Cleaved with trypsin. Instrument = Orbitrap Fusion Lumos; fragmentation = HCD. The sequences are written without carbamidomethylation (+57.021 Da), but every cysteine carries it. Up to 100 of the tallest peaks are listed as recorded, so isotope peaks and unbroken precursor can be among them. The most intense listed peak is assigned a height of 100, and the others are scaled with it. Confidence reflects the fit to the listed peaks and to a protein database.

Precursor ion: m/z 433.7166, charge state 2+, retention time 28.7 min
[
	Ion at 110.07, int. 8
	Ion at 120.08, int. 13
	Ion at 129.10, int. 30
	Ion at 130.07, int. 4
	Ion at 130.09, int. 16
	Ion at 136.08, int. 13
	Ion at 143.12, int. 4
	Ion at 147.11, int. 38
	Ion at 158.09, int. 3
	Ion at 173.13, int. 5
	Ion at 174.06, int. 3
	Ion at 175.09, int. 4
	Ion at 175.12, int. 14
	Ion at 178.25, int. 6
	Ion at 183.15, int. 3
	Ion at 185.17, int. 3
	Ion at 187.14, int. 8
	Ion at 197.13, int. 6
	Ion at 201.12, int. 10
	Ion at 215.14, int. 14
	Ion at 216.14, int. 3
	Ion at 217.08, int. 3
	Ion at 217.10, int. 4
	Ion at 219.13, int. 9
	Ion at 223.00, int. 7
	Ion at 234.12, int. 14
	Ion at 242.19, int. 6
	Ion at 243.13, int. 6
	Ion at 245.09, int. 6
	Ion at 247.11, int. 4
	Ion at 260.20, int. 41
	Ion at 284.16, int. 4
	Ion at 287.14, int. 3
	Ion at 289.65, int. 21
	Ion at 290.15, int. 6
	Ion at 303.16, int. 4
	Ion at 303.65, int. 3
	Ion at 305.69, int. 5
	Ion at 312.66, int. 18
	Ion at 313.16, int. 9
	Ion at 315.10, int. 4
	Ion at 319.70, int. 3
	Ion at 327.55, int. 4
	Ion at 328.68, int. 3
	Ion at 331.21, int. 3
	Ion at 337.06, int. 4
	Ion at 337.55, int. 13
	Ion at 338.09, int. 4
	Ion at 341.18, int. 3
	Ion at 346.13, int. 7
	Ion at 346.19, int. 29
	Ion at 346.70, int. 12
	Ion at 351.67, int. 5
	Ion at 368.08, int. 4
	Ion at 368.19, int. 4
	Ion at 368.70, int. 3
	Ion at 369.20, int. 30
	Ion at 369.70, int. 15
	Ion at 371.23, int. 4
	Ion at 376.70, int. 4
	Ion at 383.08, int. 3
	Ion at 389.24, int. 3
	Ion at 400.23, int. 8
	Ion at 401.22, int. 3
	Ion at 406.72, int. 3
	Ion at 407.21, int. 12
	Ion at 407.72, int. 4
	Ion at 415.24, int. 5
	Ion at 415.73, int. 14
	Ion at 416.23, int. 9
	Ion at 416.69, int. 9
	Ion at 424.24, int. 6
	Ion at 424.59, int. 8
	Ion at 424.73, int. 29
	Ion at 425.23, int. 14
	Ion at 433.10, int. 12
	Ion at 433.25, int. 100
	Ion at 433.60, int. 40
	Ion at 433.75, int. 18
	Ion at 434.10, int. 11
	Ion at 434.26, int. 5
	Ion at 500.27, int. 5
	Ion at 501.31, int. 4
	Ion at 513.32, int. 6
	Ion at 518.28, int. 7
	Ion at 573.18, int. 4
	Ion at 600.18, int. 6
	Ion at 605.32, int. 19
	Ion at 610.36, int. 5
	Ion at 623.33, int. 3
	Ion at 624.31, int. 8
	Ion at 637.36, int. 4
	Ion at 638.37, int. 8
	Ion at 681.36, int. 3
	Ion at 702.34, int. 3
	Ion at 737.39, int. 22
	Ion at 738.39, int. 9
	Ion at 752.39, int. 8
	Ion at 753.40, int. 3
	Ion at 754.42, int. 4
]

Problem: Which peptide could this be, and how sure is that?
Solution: NFSEELK (almost certain)

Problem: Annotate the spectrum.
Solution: 147.11 -> y1, 260.20 -> y2, 389.24 -> y3, 518.28 -> y4, 605.32 -> y5, 752.39 -> y6, 376.70 -> y6^2, 129.10 -> y1-H2O, 130.09 -> y1-NH3, 242.19 -> y2-H2O, 371.23 -> y3-H2O, 500.27 -> y4-H2O, 245.09 -> b2-NH3, 234.12 -> a2, 346.13 -> int. SEE, 120.08 -> immonium F

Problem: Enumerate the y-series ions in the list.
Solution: y1, y2, y3, y4, y5 and y6.

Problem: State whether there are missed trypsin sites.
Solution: Zero.